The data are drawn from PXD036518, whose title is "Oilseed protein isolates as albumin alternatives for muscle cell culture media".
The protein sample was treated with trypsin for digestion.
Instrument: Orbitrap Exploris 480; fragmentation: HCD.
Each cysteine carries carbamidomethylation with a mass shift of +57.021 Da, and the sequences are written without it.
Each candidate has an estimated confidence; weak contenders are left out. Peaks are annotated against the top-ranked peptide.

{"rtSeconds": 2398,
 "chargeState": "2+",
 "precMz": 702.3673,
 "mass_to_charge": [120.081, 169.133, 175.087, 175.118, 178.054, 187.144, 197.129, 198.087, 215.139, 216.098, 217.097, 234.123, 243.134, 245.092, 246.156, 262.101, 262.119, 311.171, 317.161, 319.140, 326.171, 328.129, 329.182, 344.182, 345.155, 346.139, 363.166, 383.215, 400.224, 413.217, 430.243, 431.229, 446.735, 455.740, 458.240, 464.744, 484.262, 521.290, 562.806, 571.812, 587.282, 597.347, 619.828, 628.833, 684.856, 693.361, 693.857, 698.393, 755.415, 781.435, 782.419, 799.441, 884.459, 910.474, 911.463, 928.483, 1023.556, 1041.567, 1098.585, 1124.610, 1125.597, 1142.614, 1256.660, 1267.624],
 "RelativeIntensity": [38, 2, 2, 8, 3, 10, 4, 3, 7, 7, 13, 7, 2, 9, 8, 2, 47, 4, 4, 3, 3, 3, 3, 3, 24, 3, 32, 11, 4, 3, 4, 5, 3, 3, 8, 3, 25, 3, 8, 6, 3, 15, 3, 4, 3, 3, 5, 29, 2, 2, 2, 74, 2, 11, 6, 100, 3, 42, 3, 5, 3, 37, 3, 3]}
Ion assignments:
120.081  imm. F
175.118  y1
187.144  int(TL-CO)
197.129  int(TL-H2O)
198.087  int(NT-H2O)
215.139  int(TL)
216.098  int(NT)
234.123  a2
243.134  int(LE)
245.092  b2-NH3
246.156  y2
262.119  b2
311.171  int(NTL-H2O)
326.171  int(TLE-H2O)
329.182  int(NTL)
344.182  int(TLE)
345.155  b3-H2O
346.139  b3-NH3
363.166  b3
383.215  y3
400.224  y7²⁺
455.740  y8-H2O²⁺
458.240  b4-H2O
464.744  y8²⁺
484.262  y4
521.290  y9²⁺
562.806  y10-H2O²⁺
571.812  y10²⁺
587.282  b5-H2O
597.347  y5
619.828  y11-H2O²⁺
628.833  y11²⁺
693.361  prec-H2O²⁺
693.857  prec-NH3²⁺
698.393  y6
781.435  y7-H2O
782.419  y7-NH3
799.441  y7
910.474  y8-H2O
911.463  y8-NH3
928.483  y8
1023.556  y9-H2O
1041.567  y9
1124.610  y10-H2O
1125.597  y10-NH3
1142.614  y10
1256.660  y11
Matches:
1. FNTLETTLTHAR, probability 0.99
Mods: none; Precursor error: -0.3 ppm; Explained intensity: 91%; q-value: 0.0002; Measured neutral mass: 1402.720 Da